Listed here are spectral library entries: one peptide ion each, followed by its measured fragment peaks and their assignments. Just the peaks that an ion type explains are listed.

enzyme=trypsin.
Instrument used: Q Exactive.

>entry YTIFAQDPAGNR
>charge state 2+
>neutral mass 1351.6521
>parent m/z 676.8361
mass/charge     Abund %       label
===================================
    101.071           2      imm(Q)
    120.081          12      imm(F)
    136.076          19      imm(Y)
    175.120           8          y1
    187.145           6  int(TI-CO)
    191.118           2  int(FA-CO)
    215.140           4     int(TI)
    219.114           4     int(FA)
    233.165           7  int(IF-CO)
    237.124          15          a2
    244.092           2     int(QD)
    247.108          23      b2-H2O
    261.161           4     int(IF)
    265.119          12          b2
    329.158           2      y3-NH3
    332.196           2    int(IFA)
    340.163           2   int(PAGN)
    346.184           2          y3
    360.193          11      b3-H2O
    417.222           2          y4
    497.248           9      y5-NH3
    514.275         100          y5
    612.276           2      y6-NH3
    629.302           6          y6
    740.335           3      y7-NH3
    757.360           9          y7
    828.402          22          y8
    975.468          24          y9
   1088.552           8         y10
Confidence: 0.99